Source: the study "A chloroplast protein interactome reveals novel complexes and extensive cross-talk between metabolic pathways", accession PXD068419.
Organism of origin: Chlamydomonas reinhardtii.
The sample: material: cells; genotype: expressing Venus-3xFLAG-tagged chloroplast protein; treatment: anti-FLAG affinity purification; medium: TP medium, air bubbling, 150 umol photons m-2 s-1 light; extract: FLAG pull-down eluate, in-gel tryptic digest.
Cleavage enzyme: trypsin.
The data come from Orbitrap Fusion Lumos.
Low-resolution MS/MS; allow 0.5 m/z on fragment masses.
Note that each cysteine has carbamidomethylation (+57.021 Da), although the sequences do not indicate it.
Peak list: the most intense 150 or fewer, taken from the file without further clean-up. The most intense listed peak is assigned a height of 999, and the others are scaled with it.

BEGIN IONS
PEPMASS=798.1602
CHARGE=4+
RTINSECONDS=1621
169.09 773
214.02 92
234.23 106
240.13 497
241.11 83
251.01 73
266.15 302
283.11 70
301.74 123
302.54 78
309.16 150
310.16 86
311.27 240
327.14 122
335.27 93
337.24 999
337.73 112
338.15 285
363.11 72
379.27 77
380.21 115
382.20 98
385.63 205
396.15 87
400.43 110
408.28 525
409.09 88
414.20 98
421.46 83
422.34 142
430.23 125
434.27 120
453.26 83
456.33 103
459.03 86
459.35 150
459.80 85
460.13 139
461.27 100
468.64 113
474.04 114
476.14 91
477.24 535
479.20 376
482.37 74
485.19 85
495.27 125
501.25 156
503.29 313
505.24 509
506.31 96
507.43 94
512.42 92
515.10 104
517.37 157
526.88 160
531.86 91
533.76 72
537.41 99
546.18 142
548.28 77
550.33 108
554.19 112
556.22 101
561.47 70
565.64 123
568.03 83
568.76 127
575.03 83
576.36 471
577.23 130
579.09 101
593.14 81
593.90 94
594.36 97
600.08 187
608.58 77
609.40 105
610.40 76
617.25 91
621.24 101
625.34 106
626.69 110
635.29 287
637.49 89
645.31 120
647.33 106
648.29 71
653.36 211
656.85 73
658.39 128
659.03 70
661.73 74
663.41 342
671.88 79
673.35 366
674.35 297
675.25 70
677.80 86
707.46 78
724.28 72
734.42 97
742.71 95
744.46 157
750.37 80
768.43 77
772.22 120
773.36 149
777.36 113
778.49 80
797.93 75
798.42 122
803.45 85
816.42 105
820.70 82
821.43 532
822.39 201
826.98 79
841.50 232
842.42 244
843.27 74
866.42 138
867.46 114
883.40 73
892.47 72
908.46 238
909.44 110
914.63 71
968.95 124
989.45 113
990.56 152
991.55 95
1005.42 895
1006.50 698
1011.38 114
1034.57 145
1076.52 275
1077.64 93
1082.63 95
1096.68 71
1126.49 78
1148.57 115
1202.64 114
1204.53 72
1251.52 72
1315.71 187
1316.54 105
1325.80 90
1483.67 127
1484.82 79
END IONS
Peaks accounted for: 234.23: y2, 477.24: y4, 576.36: y5, 663.41: y6, 734.42: y7, 821.43: y8, 908.46: y9, 1005.42: y10, 503.29: y10^2, 1076.52: y11, 1315.71: y14, 1483.67: y16, 311.27: b4, 382.20: b5, 479.20: b6, 550.33: b7, 866.42: b11, 1034.57: b13, 1202.64: b15, 645.31: y6-H2O, 803.45: y8-H2O, 577.23: y5+i, 822.39: y8+i, 909.44: y9+i, 1006.50: y10+i, 1077.64: y11+i, 1316.54: y14+i, 1484.82: y16+i
Best match: AAAPAPAASSAPAPAPAPAPAPAPAAAPSSASVQDSK (99%)
Chemical formula: C139H221N39O47 | Precursor mass error: +0.5 ppm | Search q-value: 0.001 | Protein match: Rhodanese domain-containing protein (CHLRE_05g247450v5, A0A2K3DS48) | Position in protein: 838-874 | Measured neutral mass: 3188.612 Da